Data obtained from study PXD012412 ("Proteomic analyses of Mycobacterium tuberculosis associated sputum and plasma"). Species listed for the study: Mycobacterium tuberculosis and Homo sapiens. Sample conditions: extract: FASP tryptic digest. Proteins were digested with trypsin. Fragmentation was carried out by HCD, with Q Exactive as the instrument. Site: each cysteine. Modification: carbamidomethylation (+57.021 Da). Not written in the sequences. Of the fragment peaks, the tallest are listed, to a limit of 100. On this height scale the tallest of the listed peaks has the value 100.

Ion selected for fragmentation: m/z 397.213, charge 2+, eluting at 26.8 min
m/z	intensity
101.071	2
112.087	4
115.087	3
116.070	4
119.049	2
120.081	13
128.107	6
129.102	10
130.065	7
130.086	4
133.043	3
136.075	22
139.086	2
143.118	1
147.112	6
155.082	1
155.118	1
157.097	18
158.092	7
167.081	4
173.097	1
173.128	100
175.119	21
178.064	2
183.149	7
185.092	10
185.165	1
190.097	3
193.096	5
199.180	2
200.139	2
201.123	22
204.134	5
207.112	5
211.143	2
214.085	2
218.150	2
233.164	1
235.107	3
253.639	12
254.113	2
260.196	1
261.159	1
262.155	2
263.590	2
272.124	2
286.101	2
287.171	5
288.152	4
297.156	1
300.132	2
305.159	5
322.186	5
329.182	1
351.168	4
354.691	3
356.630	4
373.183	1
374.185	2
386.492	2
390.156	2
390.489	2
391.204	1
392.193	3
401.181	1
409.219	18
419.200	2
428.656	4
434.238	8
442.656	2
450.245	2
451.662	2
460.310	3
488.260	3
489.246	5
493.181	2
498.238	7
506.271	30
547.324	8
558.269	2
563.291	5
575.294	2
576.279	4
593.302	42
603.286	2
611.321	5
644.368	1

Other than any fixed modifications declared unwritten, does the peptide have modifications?
Negative.

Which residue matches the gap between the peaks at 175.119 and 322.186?
The distance between the peaks is 147.067, which fits the residue mass of phenylalanine (F), 147.068.

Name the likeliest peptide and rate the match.
1) SLSPSFR	confident

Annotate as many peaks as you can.
- y1 +R, 175.12
- y2 +F, 322.19
- y3 +S, 409.22
- y4 +P, 506.27
- y4(2+), 253.64
- y5 +S, 593.30
- y5(2+), 297.16
- b2 +SL, 201.12
- b3 +S, 288.15
- y1-NH3, 158.09
- y2-NH3, 305.16
- y3-H2O, 391.20
- y3-NH3, 392.19
- y4-H2O, 488.26
- y4-NH3, 489.25
- y5-H2O, 575.29
- y5-NH3, 576.28
- a2, 173.13
- int. SP-CO, 157.10
- int. SP-H2O, 167.08
- int. SP, 185.09
- int. SF-CO, 207.11
- int. SF, 235.11
- int. SPS-H2O, 254.11
- int. SPS, 272.12
- immonium R-NH3, 112.09
- immonium F, 120.08

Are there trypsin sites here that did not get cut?
None were missed.